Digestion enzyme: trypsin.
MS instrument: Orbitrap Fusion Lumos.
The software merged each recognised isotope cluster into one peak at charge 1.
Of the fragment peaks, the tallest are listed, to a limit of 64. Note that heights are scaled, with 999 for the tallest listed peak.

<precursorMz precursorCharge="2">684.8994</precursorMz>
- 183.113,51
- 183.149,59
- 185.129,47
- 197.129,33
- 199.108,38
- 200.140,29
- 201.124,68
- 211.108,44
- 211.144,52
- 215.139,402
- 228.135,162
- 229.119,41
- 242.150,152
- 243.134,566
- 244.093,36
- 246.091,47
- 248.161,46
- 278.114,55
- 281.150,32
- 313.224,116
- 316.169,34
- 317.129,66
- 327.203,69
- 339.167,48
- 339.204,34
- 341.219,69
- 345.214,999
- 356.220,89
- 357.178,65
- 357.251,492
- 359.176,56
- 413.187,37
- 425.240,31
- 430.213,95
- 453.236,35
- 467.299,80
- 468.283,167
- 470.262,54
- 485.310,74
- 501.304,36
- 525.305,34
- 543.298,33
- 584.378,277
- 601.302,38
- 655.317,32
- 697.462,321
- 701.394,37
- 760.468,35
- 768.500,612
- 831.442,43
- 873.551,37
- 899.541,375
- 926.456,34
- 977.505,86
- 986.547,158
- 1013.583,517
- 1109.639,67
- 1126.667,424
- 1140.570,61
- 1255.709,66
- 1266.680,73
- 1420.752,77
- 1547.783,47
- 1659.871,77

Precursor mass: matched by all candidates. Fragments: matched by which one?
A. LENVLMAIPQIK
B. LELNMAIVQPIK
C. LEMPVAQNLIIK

Pick B, LELNMAIVQPIK. How many b and y ions match? 5 for A, 13 for B and 3 for C.

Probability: 0.99
Annotation: y3 at 357.251, y4 at 485.310, y5 at 584.378, y6 at 697.462, y7 at 768.500, y8 at 899.541, y9 at 1013.583, y10 at 1126.667, y11 at 1255.709, b2 at 243.134, b3 at 356.220, b4 at 470.262, b5 at 601.302, y4-H2O at 467.299, y4-NH3 at 468.283, y10-NH3 at 1109.639, b4-NH3 at 453.236, b6-NH3 at 655.317, a2 at 215.139, internal PI-CO at 183.149, internal AI at 185.129, internal LN-CO at 200.140, internal PI at 211.144, internal LN at 228.135, internal NM at 246.091, internal MAI at 316.169, internal NMA at 317.129, internal ELN-H2O at 339.167, internal QPI at 339.204, internal IVQ at 341.219, internal ELN at 357.178, internal LNM at 359.176, internal LNMA at 430.213